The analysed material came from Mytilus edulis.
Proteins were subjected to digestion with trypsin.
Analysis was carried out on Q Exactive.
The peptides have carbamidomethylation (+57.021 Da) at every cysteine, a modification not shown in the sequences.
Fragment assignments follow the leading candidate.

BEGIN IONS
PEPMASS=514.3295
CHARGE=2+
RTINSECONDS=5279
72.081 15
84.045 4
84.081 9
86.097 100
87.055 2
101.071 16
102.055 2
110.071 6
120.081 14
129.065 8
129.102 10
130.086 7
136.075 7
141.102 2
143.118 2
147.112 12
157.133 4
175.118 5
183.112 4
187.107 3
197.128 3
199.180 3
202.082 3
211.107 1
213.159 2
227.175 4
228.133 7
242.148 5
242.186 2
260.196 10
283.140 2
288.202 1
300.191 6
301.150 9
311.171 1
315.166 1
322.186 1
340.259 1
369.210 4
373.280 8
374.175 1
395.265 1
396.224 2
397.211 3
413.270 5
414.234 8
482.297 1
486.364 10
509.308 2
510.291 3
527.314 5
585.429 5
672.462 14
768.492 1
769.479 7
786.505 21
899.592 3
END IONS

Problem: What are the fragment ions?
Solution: 72.081 -> imm(V), 84.081 -> imm(K-17), 86.097 -> imm(L/I), 87.055 -> imm(N), 101.071 -> a2, 129.065 -> b2, 129.102 -> y1-18, 130.086 -> y1-17, 147.112 -> y1, 187.107 -> int. SV, 199.180 -> int. LL-28, 202.082 -> int. NS, 213.159 -> int. VL, 227.175 -> int. LL, 228.133 -> int. LN, 242.148 -> b3, 242.186 -> y2-18, 260.196 -> y2, 283.140 -> int. NSV-18, 300.191 -> int. SVL, 301.150 -> int. NSV, 315.166 -> int. LNS, 340.259 -> int. LLL, 373.280 -> y3, 414.234 -> int. LNSV, 486.364 -> y4, 585.429 -> y5, 672.462 -> y6, 768.492 -> y7-18, 769.479 -> y7-17, 786.505 -> y7, 899.592 -> y8

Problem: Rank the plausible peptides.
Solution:
  GALNSVLLLK (prob. 99%)

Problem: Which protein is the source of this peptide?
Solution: L-serine ammonia-lyase (MEDL_10486, A0A8S3QQ52), residues 59 to 68.

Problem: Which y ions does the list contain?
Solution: y1, y2, y3, y4, y5, y6, y7 and y8.

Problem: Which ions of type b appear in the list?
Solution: b2 and b3.